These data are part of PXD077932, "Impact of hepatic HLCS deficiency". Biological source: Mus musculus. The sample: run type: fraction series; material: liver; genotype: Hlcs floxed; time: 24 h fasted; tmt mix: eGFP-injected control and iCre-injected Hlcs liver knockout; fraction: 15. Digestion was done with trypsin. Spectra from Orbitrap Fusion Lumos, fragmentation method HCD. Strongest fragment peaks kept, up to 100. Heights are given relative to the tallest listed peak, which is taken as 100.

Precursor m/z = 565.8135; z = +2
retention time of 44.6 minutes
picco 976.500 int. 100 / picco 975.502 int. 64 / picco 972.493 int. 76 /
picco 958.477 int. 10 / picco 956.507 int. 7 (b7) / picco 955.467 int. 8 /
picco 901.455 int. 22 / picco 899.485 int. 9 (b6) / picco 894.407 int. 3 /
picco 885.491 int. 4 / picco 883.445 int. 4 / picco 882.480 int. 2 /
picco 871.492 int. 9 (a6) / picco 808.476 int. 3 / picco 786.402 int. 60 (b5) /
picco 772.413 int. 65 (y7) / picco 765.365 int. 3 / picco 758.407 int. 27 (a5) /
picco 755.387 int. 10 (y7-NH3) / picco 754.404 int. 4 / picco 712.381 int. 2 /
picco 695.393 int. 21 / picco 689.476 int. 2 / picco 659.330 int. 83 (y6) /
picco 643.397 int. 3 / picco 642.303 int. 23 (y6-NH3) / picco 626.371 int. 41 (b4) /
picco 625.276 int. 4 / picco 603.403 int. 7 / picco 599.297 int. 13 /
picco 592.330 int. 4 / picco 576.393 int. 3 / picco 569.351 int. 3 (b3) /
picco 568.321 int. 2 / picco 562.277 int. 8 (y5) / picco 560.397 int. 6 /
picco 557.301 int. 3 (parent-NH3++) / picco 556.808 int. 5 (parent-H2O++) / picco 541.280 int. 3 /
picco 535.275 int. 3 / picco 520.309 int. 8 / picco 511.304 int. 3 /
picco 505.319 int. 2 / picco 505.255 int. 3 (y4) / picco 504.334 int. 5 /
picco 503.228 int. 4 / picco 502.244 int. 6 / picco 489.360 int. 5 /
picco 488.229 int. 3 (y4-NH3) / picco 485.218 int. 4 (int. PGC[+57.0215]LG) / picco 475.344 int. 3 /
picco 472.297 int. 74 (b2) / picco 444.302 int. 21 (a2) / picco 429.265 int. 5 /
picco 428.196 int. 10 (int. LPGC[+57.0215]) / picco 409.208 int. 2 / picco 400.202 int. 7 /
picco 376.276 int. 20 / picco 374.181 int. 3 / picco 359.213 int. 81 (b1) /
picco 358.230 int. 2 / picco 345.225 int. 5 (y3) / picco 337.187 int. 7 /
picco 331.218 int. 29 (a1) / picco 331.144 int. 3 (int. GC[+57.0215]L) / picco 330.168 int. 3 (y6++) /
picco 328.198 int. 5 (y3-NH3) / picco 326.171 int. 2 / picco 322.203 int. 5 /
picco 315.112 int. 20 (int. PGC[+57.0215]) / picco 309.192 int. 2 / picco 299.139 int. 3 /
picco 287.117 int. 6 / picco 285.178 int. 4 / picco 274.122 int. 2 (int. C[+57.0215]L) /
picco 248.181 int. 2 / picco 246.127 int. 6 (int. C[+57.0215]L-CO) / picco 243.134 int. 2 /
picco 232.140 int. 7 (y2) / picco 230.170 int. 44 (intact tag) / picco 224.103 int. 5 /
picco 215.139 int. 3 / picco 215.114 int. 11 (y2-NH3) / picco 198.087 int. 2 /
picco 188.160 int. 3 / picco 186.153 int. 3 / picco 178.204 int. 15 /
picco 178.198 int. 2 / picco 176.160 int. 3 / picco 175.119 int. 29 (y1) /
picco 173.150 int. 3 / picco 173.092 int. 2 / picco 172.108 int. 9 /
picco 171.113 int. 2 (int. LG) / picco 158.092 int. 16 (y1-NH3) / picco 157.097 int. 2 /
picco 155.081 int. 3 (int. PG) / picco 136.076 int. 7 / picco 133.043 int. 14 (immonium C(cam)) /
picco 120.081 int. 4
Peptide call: [+229.1629]-ELPGC[+57.0215]LGR - 0.99
Formula: C45[13C]4H84N13[15N]O14S
Monoisotopic mass: 1129.6117 Da
Bonds covered: 7 of 7
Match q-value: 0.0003
From protein: N-acylglucosamine 2-epimerase (Renbp, P82343)
Measured neutral mass: 1129.612 Da